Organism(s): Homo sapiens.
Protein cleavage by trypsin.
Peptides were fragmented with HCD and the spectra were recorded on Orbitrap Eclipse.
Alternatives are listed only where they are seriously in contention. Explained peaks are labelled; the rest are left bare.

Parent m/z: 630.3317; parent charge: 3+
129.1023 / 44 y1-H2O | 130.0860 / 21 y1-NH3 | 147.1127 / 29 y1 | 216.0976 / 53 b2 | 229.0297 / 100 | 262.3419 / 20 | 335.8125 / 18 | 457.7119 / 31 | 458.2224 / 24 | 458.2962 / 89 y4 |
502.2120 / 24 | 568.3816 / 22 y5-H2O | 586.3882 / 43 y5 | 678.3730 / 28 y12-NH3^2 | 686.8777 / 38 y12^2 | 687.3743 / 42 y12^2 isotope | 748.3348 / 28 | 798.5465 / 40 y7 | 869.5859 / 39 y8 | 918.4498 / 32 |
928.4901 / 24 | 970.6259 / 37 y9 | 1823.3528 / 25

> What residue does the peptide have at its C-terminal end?
K (lysine).

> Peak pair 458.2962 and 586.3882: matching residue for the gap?
The spacing of 128.0920 matches lysine (K), whose residue mass is 128.0950.

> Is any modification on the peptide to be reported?
Yes (carbamidomethylation on C6).

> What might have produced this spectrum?
TNETAC(+57.02)NQTAVIKPLTK
Chance of being right: 99%